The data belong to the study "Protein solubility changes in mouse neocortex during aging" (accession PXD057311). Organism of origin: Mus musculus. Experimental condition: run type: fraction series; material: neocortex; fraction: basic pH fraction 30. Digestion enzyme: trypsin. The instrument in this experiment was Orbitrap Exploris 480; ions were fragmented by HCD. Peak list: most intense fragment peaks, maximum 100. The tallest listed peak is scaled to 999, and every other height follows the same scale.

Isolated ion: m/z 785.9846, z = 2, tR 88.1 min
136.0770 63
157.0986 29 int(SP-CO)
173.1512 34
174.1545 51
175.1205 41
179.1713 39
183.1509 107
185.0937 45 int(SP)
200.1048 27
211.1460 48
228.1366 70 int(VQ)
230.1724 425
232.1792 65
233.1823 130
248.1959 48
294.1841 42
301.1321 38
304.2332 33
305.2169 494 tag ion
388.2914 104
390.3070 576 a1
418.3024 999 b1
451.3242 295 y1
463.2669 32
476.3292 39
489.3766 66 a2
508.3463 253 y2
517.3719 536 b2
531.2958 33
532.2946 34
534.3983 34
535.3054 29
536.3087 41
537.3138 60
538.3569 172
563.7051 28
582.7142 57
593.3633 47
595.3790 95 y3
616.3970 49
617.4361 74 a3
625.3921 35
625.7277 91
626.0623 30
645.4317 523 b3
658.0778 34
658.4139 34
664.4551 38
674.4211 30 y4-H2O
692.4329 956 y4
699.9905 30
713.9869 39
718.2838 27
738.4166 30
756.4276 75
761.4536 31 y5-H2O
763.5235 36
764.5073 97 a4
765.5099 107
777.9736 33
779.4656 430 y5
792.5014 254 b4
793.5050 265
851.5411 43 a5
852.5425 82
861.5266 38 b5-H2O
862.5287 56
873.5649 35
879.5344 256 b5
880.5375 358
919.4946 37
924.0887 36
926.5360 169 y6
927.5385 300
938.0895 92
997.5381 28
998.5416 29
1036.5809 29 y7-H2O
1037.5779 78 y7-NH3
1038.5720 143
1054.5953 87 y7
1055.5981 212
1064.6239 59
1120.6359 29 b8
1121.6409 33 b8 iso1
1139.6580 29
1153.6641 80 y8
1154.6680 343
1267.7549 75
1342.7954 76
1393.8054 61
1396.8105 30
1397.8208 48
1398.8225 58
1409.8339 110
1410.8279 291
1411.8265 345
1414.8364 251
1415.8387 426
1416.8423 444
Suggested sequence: (tmtpro)-IVQFSPSGK(tmtpro)
How sure: confident, 99%
Modifications: a TMTpro tag on the N-terminus and a TMTpro tag on K9
Formula: C60[13C]14H121N13[15N]4O19
Monoisotopic mass: 1569.9376 Da
Cleavages seen: 8 of 8
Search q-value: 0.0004
From protein: Peptidyl-glycine alpha-amidating monooxygenase (Pam, P97467)
Residues: 659-667
Organism: Mus musculus
Neutral mass: 1569.955 Da
Order taken from the database: none